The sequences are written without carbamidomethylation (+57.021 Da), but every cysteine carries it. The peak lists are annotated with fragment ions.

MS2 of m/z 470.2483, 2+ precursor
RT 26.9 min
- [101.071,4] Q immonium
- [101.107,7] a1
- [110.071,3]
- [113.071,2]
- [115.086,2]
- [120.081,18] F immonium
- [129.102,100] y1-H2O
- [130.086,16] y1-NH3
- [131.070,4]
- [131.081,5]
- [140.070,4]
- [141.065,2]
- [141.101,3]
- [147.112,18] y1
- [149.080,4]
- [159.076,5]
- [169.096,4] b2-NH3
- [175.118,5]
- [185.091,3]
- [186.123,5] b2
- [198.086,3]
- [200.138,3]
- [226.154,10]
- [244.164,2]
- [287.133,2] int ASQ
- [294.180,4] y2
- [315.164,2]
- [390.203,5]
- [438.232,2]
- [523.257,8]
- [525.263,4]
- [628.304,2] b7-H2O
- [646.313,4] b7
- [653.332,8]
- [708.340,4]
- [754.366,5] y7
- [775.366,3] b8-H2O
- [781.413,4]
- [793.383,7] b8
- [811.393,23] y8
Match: KGASQSSFK (tentative, 50%); else KGASQSFSK (speculative, 25%)
Measured neutral mass: 938.482 Da

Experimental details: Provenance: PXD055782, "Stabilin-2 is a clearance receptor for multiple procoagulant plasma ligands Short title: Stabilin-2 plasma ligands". In terms of species, the sample is from Homo sapiens. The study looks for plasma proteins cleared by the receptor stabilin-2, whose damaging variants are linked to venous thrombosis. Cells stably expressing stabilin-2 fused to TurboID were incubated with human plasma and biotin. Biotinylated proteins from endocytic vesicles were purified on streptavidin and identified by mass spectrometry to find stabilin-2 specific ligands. Sample conditions: material: cultured cells incubated with human plasma; treatment: human plasma and biotin (TurboID proximity labeling); extract: streptavidin pull-down of biotinylated proteins. enzyme=trypsin. Acquisition: HCD on Q Exactive.